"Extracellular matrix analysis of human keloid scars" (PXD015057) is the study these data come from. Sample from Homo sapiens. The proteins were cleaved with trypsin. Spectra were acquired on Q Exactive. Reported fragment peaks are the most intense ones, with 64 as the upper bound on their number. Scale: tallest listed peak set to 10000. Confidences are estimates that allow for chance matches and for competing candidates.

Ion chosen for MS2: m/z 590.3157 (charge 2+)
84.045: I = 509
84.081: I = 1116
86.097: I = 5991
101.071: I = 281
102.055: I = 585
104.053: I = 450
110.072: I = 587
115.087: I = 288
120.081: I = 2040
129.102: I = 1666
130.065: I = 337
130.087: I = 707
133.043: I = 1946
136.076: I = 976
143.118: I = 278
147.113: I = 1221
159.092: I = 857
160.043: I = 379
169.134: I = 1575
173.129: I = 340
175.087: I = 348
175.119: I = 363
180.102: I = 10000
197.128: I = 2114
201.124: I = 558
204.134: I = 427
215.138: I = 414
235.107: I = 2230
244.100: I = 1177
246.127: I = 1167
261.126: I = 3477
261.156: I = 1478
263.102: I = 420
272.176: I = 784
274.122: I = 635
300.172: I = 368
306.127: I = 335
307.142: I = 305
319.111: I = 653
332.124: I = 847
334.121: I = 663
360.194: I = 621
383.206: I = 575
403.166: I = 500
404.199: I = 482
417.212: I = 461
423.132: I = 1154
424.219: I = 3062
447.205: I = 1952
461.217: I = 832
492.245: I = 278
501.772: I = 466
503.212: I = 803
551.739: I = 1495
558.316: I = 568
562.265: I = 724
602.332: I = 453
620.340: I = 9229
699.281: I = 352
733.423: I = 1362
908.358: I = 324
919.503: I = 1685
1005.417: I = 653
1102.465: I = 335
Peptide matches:
* LM[Oxidation]WIPVYGGK: 99%
Modified residues: oxidation on M2; Elemental formula: C57H86N12O13S; Monoisotopic mass: 1178.6158 Da; Mass error: +0.9 ppm; Intensity explained: 53%; Cleavages seen: 7 of 9; From protein: Collagen alpha-1(XIV) chain (COL14A1, Q05707); Protein positions: 656-665; Protein's organism: Homo sapiens
Labelled peaks: 84.081: imm. K-NH3; 86.097: imm. L/I; 104.053: imm. M; 129.102: y(1)-H2O+; 130.087: y(1)-NH3+; 136.076: imm. Y; 147.113: y(1)+; 159.092: imm. W; 197.128: b(2)-CH4SO+; 204.134: y(2)+; 261.126: b(2)+; 261.156: y(3)+; 272.176: int(WI-CO); 300.172: int(WI); 306.127: int(M[Oxidation]W-CO); 334.121: int(M[Oxidation]W); 360.194: int(PVY); 383.206: b(3)-CH4SO+; 417.212: int(PVYG); 424.219: y(4)+; 447.205: b(3)+; 558.316: precursor-CH4SO++; 620.340: y(6)+; 733.423: y(7)+; 919.503: y(8)+